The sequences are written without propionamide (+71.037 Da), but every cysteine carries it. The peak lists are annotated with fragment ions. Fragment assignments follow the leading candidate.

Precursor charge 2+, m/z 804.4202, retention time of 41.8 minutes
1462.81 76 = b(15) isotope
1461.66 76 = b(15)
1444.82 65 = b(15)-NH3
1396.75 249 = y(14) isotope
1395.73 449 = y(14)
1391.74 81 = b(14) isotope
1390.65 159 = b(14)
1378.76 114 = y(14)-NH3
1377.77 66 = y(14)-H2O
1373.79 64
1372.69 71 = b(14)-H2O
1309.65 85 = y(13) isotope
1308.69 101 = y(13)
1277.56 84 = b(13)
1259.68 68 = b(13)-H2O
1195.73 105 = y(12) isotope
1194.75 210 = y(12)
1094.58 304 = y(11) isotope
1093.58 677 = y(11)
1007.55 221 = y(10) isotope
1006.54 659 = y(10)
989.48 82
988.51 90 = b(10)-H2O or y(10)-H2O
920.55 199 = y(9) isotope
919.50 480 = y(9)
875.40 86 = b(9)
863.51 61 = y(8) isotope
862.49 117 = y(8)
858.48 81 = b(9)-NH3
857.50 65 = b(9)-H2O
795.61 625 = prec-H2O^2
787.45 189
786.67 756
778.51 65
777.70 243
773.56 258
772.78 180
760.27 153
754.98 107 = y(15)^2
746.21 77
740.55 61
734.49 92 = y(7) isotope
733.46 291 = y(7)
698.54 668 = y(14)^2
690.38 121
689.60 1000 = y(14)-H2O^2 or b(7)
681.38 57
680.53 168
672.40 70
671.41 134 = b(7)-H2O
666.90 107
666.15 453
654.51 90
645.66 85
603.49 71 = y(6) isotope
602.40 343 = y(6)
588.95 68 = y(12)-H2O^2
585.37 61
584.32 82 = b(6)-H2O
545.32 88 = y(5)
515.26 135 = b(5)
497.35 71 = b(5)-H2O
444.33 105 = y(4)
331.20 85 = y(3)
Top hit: VISNTSSGEMGTLLAK
ID confidence: 0.99
Mods: none | Theoretical neutral mass: 1606.8236 Da | Precursor error: +1.4 ppm | Explained intensity: 73% | Backbone bonds with an ion: 15 of 15 | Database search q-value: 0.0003 | Neutral mass: 1606.826 Da

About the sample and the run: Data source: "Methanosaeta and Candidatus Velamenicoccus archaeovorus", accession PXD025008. Experimental condition: run type: fraction series; organism: Methanosaeta and Candidatus Velamenicoccus archaeovorus (enrichment culture); material: cells; medium: methanogenic medium with limonene as carbon source; extract: 10 000 S pellet (10kS cells); fraction: gel slice 10. Digestion was done with trypsin. Recorded with CID fragmentation (instrument: LTQ Orbitrap Velos). Expect fragment mass errors of up to 0.5 m/z.